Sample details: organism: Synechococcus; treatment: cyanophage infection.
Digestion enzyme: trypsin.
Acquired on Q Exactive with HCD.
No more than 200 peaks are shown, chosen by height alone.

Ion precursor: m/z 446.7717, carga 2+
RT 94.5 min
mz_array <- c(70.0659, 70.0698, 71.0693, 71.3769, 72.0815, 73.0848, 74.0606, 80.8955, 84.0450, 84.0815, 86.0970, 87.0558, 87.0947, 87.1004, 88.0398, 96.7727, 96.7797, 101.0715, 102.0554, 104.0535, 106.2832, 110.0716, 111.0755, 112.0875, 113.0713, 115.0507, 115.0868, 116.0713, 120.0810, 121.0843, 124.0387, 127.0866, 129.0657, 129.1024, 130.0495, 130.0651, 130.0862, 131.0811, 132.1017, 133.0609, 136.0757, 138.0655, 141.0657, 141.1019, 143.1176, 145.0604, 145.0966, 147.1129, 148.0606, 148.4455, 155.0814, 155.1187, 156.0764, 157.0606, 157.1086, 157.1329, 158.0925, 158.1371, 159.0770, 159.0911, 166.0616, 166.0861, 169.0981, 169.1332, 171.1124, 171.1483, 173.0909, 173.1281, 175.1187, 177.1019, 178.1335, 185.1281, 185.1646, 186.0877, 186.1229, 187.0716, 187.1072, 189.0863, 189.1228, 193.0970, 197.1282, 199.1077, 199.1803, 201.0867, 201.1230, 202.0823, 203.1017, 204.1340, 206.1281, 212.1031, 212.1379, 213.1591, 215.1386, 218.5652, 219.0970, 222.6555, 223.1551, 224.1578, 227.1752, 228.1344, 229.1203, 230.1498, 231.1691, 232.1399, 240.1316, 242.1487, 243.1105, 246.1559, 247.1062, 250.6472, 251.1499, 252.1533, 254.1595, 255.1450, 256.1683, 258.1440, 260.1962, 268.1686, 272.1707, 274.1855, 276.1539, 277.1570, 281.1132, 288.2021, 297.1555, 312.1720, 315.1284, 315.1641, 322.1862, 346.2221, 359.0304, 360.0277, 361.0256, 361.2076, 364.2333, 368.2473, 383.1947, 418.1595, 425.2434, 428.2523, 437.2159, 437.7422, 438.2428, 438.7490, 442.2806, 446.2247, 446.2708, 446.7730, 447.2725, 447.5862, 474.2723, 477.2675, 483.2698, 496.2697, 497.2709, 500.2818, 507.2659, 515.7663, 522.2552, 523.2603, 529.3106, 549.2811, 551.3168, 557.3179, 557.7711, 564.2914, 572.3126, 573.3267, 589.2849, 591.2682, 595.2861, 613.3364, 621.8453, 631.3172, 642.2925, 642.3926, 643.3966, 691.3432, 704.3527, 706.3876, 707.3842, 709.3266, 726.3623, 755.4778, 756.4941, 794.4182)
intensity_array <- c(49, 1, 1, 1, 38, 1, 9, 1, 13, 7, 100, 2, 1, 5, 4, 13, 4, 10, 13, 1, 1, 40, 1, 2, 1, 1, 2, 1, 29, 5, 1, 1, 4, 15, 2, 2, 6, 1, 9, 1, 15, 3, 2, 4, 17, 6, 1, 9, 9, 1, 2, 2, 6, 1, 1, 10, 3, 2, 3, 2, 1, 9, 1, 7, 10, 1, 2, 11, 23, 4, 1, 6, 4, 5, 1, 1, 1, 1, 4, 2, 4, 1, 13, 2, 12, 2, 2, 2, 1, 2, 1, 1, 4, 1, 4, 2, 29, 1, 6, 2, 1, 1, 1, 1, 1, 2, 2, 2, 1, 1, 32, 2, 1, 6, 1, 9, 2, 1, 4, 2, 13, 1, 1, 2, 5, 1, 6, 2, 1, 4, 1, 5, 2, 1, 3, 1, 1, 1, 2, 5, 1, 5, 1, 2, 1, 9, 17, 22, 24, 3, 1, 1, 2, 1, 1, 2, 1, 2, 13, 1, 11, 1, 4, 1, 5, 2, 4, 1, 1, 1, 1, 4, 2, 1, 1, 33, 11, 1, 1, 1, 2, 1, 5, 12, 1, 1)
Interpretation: HLLSGLPR [95%]
Mods: none
Elemental formula: C40H69N13O10
Monoisotopic mass: 891.5290 Da
Error: -0.2 ppm
Explained intensity: 49%
Backbone bonds with an ion: 6 of 7
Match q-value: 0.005
Observed mass: 891.529 Da
Termini: one end was not made by the enzyme
Order not shown by the fragments: G5-L6
Peaks accounted for:
m/z 70.0659: imm. P
m/z 71.0693: imm. P iso1
m/z 86.0970: imm. L/I
m/z 87.1004: imm. L/I iso1
m/z 110.0716: imm. H
m/z 111.0755: imm. H iso1
m/z 112.0875: imm. R-NH3
m/z 143.1176: internal GL-CO
m/z 145.0604: internal SG
m/z 157.1086: y1-H2O
m/z 158.0925: y1-NH3
m/z 171.1124: internal GL
m/z 173.1281: internal LS-CO
m/z 175.1187: y1
m/z 199.1803: internal LL-CO
m/z 201.1230: internal LS
m/z 223.1551: a2
m/z 224.1578: a2 iso1
m/z 227.1752: internal LL
m/z 240.1316: internal LSG-H2O
m/z 251.1499: b2
m/z 252.1533: b2 iso1
m/z 254.1595: y2-H2O
m/z 255.1450: y2-NH3
m/z 258.1440: internal LSG
m/z 272.1707: y2
m/z 346.2221: b3-H2O
m/z 364.2333: b3
m/z 442.2806: y4
m/z 446.7730: p^2
m/z 447.2725: p^2 iso1
m/z 529.3106: y5
m/z 642.3926: y6
m/z 643.3966: y6 iso1
m/z 755.4778: y7